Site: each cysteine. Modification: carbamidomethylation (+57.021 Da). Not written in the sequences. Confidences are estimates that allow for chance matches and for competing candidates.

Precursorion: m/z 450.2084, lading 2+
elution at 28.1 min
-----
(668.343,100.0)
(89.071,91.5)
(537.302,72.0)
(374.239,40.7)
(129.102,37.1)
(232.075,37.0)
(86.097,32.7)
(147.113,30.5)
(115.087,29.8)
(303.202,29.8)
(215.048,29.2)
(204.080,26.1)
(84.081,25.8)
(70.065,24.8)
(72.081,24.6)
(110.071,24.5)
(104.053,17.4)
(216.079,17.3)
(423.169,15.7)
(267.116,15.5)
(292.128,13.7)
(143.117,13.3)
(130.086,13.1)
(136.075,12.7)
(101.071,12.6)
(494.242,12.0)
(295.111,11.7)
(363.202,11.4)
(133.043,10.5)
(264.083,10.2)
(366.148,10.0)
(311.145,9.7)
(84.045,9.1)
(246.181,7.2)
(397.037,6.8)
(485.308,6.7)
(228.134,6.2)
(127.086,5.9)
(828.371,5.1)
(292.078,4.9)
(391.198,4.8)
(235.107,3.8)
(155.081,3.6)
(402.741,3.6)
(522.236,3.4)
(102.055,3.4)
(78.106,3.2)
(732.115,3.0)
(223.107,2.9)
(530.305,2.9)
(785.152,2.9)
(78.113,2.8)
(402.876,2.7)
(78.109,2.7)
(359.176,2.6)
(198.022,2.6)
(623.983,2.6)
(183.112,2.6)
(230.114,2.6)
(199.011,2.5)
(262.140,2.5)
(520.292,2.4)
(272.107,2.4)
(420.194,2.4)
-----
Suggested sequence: ACMYAGVK
Certainty: 99%
Close rivals: n/a
Modified residues: only the fixed ones; Molecular formula: C38H62N10O11S2; Monoisotopic mass: 898.4041 Da; Mass error: -2.1 ppm; Intensity explained: 59%; Cleavages seen: 7 of 7; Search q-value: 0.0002; Taxon: Schistosoma mansoni
Assigned peaks: [(72.081, "imm. V"), (84.081, "imm. K-NH3"), (104.053, "imm. M"), (129.102, "y(1)-H2O"), (130.086, "y(1)-NH3"), (133.043, "imm. C(cam)"), (136.075, "imm. Y"), (147.113, "y(1)"), (204.080, "a(2)"), (228.134, "internal-AGV"), (232.075, "b(2)"), (235.107, "internal-YA"), (246.181, "y(2)"), (264.083, "internal-CM-CO"), (267.116, "internal-MY-CO"), (292.078, "internal-CM"), (292.128, "internal-YAG"), (295.111, "internal-MY"), (303.202, "y(3)"), (366.148, "internal-MYA"), (374.239, "y(4)"), (391.198, "internal-YAGV"), (423.169, "internal-MYAG"), (537.302, "y(5)"), (668.343, "y(6)"), (828.371, "y(7)")]

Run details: Sample: Schistosoma mansoni. Sample conditions: material: esophageal fragment of adult worm; time: adult, 45 days after mouse infection. Digestion: trypsin. Tandem mass spectra were obtained on Q Exactive HF.